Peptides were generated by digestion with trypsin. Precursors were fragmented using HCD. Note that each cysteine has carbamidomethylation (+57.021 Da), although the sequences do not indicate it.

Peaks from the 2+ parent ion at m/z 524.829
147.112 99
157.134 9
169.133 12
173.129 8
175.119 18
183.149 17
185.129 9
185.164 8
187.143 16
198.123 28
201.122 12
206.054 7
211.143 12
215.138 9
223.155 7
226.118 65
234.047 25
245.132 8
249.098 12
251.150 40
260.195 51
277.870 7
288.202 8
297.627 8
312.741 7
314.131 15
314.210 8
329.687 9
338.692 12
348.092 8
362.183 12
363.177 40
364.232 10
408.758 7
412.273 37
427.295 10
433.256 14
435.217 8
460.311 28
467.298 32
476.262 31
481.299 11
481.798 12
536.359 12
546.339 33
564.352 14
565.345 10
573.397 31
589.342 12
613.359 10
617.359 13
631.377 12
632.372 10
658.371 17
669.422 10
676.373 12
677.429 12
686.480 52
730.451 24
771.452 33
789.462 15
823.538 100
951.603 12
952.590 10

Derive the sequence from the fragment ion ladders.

Precursor m/z = 524.829, charge = 2+, neutral mass = 1047.643 Da.

y ladder from the C-terminus, baseline water + proton = 19.018:
y1 147.112: +128.094 = K
y2 260.195: +113.083 = L/I
y4 460.311: +200.116 = possibly L/I + S, or T + V (order not shown)
y5 573.397: +113.086 = L/I
y6 686.480: +113.083 = L/I
y7 823.538: +137.058 = H
y8 951.603: +128.065 = Q
The gap from the last y ion to the whole peptide (MH+) is 97.05, which corresponds to P

b fragments, read from the N-terminus, starting with one proton (1.007):
b2 226.118: +225.111 = possibly P + Q (order not shown)
b3 363.177: +137.059 = H
b4 476.262: +113.085 = L/I
b5 589.342: +113.080 = L/I
b6 676.373: +87.031 = S
b7 789.462: +113.089 = L/I
Remaining mass between the last b ion and MH+ - H2O: 241.18 = possibly K + L/I (order not shown)

The matched peptide reads PQHLLSLLK and has a calculated mass of 1047.644 Da. Telling L from I takes more than these masses.

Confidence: firm, 99%
Interpreted peaks:
- y1, 147.112
- y2, 260.195
- y4, 460.311
- y5, 573.397
- y6, 686.480
- y7, 823.538
- y7²⁺, 412.273
- y8, 951.603
- b2, 226.118
- b3, 363.177
- b4, 476.262
- b5, 589.342
- b6, 676.373
- b6²⁺, 338.692
- b7, 789.462
- y8-H2O²⁺, 467.298
- b6-H2O, 658.371
- b6-H2O²⁺, 329.687
- b7-H2O, 771.452
- a2, 198.123
- int. LS-CO, 173.129
- int. LS, 201.122
- int. HL-CO, 223.155
- int. HL, 251.150
- int. HLL, 364.232